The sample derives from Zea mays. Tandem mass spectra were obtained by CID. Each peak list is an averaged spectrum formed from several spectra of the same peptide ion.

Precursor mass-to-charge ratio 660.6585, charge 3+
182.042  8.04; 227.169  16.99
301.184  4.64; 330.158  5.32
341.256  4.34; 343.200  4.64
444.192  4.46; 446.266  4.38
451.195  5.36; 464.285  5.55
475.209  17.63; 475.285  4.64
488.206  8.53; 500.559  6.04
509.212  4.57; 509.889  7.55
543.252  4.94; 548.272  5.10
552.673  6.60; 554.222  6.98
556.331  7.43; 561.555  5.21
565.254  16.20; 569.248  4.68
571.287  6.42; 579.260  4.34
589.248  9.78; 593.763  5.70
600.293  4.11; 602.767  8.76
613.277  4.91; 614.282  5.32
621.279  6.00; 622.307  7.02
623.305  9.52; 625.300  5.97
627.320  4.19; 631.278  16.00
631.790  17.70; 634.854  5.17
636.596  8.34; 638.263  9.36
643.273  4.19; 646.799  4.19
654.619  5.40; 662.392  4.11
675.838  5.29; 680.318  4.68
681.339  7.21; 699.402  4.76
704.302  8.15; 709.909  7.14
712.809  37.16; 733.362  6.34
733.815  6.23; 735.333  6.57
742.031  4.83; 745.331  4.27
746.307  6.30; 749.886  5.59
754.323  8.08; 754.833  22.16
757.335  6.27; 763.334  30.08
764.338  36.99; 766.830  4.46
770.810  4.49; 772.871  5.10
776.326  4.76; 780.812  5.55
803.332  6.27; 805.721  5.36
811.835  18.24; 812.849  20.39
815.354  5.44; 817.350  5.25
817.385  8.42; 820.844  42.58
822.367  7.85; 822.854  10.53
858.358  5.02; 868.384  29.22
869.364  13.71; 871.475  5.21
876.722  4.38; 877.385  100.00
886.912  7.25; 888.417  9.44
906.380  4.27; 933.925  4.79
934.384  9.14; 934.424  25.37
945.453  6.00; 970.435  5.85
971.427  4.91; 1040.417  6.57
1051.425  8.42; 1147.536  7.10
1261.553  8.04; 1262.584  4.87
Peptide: IIIDTYGGW(+15.99)GAHGGGAFSGK
Posterior probability: 99%
Next best: none found
Molecular formula: C90H130N24O27
Calculated mass: 1978.9537 Da
Cleavages seen: 11 of 19
Stretches of unproven order: G8-G10, G14-K20
Fragment matches:
m/z 227.169: b2
m/z 330.158: IDT internal
m/z 548.272: y6-18
m/z 556.331: b5
m/z 565.254: y12-18^2+
m/z 593.763: y13-18^2+
m/z 602.767: y13^2+
m/z 623.305: y7
m/z 631.278: y14^2+
m/z 631.790: y14^2+ M+1
m/z 680.318: y8
m/z 704.302: y15-17^2+
m/z 712.809: y15^2+
m/z 754.323: y16-18^2+
m/z 763.334: y16^2+
m/z 811.835: y17-18^2+
m/z 817.385: y9
m/z 820.844: y17^2+
m/z 868.384: y18-18^2+
m/z 877.385: y18^2+
m/z 888.417: y10
m/z 933.925: y19^2+
m/z 1261.553: y14